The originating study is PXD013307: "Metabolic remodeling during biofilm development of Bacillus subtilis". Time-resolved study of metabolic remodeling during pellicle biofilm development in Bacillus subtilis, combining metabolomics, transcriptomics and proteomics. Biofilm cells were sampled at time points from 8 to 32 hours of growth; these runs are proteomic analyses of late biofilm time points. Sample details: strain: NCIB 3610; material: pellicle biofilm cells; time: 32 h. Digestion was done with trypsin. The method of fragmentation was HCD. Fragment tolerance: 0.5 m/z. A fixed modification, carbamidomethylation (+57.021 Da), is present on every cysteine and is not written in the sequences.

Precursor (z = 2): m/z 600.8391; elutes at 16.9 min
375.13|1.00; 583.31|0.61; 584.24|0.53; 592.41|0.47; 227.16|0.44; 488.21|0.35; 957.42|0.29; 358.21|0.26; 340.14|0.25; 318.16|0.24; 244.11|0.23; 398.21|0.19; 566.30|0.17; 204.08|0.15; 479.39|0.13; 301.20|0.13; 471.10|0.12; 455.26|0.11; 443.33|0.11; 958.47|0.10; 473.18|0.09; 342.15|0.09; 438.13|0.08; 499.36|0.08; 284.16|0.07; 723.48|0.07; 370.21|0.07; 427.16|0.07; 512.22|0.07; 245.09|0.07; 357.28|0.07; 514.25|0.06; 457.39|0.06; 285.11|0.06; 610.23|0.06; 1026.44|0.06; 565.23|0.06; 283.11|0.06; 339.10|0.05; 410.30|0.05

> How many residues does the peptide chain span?
Residue count: 10.

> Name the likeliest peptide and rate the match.
SRPHIANHLR
Assignment confidence: 95%
Other contenders: none in contention

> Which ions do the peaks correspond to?
227.16	b2-NH3+
957.42	y8+
244.11	b2+
479.39	y8++
958.47	y8+ iso1
723.48	y6+
457.39	b8++
610.23	y5+
1026.44	b9+

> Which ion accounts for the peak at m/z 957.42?
The peak at m/z 957.42 is y8+: the last 8 residues (PHIANHLR), charge 1+.